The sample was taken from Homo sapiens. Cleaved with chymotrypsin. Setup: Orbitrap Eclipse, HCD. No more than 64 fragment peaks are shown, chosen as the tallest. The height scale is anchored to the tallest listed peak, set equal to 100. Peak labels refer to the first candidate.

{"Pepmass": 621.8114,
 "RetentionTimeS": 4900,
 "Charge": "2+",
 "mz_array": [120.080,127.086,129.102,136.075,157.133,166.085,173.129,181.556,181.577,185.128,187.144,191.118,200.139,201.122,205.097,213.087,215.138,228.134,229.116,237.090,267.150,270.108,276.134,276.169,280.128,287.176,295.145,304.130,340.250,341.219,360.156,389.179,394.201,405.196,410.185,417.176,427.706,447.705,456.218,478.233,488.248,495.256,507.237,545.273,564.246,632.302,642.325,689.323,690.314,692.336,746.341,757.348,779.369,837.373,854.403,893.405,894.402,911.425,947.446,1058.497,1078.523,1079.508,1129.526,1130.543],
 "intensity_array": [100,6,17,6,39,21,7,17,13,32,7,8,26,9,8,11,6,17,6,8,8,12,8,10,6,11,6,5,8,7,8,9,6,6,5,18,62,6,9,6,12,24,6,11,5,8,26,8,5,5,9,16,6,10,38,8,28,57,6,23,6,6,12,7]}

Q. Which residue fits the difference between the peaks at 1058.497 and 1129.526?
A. Delta = 71.029; match: alanine (A) (residue mass 71.037).

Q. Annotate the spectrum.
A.
ion	m/z
y1	166.085
y2	280.128
y4	495.256
y5	642.325
y6	757.348
y7	854.403
y7^2	427.706
y8	911.425
y8^2	456.218
y9	1058.497
y10	1129.526
b2	185.128
y4-NH3	478.233
y7-NH3	837.373
y8-H2O	893.405
y8-NH3	894.402
y8-NH3^2	447.705
a2	157.133
internal FG	205.097
internal PD	213.087
internal GPD	270.108
internal AFG	276.134
internal FK	276.169
internal PDF	360.156
internal FGPD	417.176
internal PDFK	488.248
internal PDFKSN	689.323
immonium F	120.080

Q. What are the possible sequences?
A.
1) LAFGPDFKSNF, probability 0.99

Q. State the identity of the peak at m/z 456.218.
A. For m/z 456.218, the assignment is y8^2: the last 8 residues (GPDFKSNF), charge 2+.

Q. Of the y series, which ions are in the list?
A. y1, y2, y4, y5, y6, y7, y8, y9 and y10.

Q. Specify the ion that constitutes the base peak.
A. m/z 120.080 corresponds to immonium F, i.e. the immonium ion of phenylalanine.